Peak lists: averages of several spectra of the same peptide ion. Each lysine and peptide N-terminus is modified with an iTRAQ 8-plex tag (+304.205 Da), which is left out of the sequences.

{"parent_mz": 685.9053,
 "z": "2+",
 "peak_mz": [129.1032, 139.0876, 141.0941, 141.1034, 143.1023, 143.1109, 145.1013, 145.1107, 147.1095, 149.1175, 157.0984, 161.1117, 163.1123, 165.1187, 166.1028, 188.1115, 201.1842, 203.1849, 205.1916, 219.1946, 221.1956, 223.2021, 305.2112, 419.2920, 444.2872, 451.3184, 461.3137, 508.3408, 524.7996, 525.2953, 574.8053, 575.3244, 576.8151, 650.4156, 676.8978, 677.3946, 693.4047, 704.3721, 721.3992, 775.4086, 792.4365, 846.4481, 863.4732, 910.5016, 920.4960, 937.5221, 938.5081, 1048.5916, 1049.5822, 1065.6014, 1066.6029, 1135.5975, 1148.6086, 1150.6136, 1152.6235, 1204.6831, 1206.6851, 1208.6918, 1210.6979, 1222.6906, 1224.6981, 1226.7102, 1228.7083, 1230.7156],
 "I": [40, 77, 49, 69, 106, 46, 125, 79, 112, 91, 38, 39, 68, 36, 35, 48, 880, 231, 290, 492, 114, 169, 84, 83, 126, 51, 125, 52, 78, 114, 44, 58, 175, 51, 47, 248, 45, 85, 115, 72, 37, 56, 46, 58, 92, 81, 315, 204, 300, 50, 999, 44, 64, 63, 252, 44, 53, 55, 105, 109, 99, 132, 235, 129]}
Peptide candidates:
1) RMEAAGK	probable
Mods: only the fixed ones
Chemical formula: C44[13C]14H103N17[15N]2O16S
Theoretical neutral mass: 1369.7961 Da
Explained intensity: 16%
Order not fixed by the main ion series: M2-E3
Interpreted peaks: intact tag 305.21, y1 451.32, b1 461.31, y2 508.34, b2-NH3 575.32, y4 650.42, parent-H2O++ 676.90, parent-NH3++ 677.39, a3 693.40, b3-NH3 704.37, b3 721.40, b4-NH3 775.41, b4 792.44, b5-NH3 846.45, b5 863.47, y6 910.50, b6 920.50

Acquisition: organism=Escherichia coli. Fragmentation was done with HCD.